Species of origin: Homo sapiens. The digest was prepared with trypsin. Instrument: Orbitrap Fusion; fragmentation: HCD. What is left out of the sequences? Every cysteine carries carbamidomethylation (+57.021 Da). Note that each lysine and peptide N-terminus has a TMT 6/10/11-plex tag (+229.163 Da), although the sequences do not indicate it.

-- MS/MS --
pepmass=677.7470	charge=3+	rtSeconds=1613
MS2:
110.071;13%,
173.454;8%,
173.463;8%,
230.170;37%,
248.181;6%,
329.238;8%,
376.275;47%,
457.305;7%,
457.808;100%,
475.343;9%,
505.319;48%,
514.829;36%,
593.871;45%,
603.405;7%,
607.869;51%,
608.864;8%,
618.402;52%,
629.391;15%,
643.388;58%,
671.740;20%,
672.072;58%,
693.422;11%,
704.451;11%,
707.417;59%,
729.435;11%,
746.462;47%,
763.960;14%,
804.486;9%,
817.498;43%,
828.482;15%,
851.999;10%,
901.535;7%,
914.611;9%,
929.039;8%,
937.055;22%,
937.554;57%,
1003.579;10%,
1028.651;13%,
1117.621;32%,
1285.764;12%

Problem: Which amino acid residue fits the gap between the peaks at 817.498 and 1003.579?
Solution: A difference of 186.081 is observed; it matches tryptophan (W), residue mass 186.079.

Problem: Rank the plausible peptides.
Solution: VKLDNWAQLEK (near certain, 99%)

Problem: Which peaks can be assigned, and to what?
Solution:
457.808 → b(4)²⁺
707.417 → b(8)²⁺
672.072 → prec-NH3³⁺
643.388 → b(7)²⁺
618.402 → y(3)
607.869 → b(6)²⁺
505.319 → y(2)
376.275 → y(1)
746.462 → y(4)
817.498 → y(5)
230.170 → whole tag
514.829 → b(5)²⁺
1117.621 → y(7)
671.740 → prec-H2O³⁺
828.482 → b(10)²⁺
763.960 → b(9)²⁺
1028.651 → b(5)
1285.764 → b(7)
729.435 → y(4)-NH3
851.999 → y(10)²⁺
1003.579 → y(6)
914.611 → b(4)
329.238 → b(1)

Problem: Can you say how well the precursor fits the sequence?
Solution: +2.9 ppm, based on a calculated m/z of 677.7450.

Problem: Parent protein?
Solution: Spermatogenesis-associated protein 4 (SPATA4, Q8NEY3), residues 106 to 116.